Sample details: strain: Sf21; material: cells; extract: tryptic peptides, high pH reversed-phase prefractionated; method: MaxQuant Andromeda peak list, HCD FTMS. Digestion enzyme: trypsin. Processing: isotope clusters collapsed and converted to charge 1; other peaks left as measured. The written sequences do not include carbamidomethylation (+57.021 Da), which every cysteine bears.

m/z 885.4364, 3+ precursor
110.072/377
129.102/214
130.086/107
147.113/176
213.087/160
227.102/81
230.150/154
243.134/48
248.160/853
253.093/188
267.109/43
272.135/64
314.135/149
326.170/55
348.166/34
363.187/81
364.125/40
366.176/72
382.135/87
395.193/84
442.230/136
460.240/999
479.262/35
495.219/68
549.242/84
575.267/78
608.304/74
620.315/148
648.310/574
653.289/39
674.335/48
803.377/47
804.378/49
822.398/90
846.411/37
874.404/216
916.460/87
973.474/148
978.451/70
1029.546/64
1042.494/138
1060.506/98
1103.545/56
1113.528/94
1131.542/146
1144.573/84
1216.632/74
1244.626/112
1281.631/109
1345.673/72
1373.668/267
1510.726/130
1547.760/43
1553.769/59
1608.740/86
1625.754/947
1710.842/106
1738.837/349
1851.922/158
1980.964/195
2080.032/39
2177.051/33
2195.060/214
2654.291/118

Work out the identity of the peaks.
  110.072 imm(H)
  129.102 y1-H2O
  130.086 y1-NH3
  147.113 y1
  213.087 internal DP
  227.102 internal PE
  230.150 y2-H2O
  243.134 internal LE
  248.160 y2
  253.093 internal HD
  267.109 internal EH
  272.135 b2
  314.135 internal PDT
  326.170 internal VPE
  363.187 y3
  364.125 internal EHD-H2O
  366.176 internal HDI
  382.135 internal EHD
  442.230 y4-H2O
  460.240 y4
  479.262 internal HDII
  495.219 internal LEHD
  549.242 b4
  575.267 y5
  620.315 a5
  648.310 b5
  674.335 y6
  803.377 y7
  804.378 b14-H2O++
  846.411 a7
  874.404 b7
  916.460 y8
  973.474 b8
  1029.546 y9
  1042.494 b9-H2O
  1060.506 b9
  1103.545 a10
  1113.528 b10-H2O
  1131.542 b10
  1144.573 y10
  1216.632 a11
  1244.626 b11
  1281.631 y11
  1345.673 a12
  1373.668 b12
  1510.726 b13
  1608.740 b14-NH3
  1625.754 b14
  1710.842 a15
  1738.837 b15
  1851.922 b16
  1980.964 b17
  2080.032 b18
  2177.051 b19-H2O
  2195.060 b19
  2654.291 parent

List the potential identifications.
RDNYVPEVSALEHDIIEVDPDTK (confidence 99%)

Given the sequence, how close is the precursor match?
Calc. m/z 885.4363, error +0.1 ppm.

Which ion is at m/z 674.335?
The peak at m/z 674.335 comes from y6, that is, the last 6 residues (VDPDTK), charge 1+.